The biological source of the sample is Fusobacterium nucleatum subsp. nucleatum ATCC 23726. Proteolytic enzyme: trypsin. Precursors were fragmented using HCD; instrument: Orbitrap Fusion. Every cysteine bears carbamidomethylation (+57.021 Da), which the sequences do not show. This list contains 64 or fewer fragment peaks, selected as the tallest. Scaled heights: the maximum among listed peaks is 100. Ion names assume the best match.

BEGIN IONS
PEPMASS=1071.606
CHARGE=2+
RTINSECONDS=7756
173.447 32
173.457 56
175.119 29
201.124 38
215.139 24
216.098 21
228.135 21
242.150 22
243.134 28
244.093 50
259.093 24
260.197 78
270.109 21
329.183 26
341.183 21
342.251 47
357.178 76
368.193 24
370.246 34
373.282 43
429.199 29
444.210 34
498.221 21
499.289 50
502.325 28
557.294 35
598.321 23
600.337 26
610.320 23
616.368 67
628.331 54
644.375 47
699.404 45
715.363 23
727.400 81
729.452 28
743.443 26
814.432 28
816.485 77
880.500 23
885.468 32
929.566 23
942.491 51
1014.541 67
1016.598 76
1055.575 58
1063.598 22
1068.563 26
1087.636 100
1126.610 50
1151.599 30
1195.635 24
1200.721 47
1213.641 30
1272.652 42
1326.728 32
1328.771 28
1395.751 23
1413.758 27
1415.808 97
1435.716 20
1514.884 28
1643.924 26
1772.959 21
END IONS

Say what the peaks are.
{"y2+ +LK": 260.197, "y3+ +L": 373.282, "y4+ +E": 502.325, "y5+ +N": 616.368, "y6+ +L": 729.452, "y7+ +S": 816.485, "y8+ +L": 929.566, "y9+ +S": 1016.598, "y10+ +A": 1087.636, "y11+ +L": 1200.721, "y12+ +Q": 1328.771, "y13+ +S": 1415.808, "y14+ +V": 1514.884, "y15+ +E": 1643.924, "y16+ +E": 1772.959, "b4+": 370.246, "b5+ +E": 499.289, "b6+ +E": 628.331, "b7+ +V": 727.400, "b8+ +S": 814.432, "b9+ +Q": 942.491, "b10+ +L": 1055.575, "b11+ +A": 1126.610, "b12+ +S": 1213.641, "b13+ +L": 1326.728, "b14+ +S": 1413.758, "b17++ +LNE": 885.468, "y13-H2O++": 699.404, "b6-H2O+": 610.320, "b12-H2O+": 1195.635, "b12-H2O++": 598.321, "b14-H2O+": 1395.751, "a4+": 342.251, "a6+": 600.337, "int SL": 201.124, "int IE-CO": 215.139, "int SQ": 216.098, "int LN": 228.135, "int QL": 242.150, "int IE": 243.134, "int NE": 244.093, "int EE": 259.093, "int SQL": 329.183, "int LNE": 357.178, "int GIEE": 429.199, "int EVSQ": 444.210}

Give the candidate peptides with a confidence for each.
KAGIEEVSQLASLSLNELLK - secure, 99%

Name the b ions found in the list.
b4, b5, b6, b7, b8, b9, b10, b11, b12, b13, b14 and b17.

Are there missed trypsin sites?
n = 1; after K1.

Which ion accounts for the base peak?
The ion at m/z 1087.636 is y10+, corresponding to the last 10 residues (ASLSLNELLK), charge 1+.

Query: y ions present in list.
y2, y3, y4, y5, y6, y7, y8, y9, y10, y11, y12, y13, y14, y15 and y16.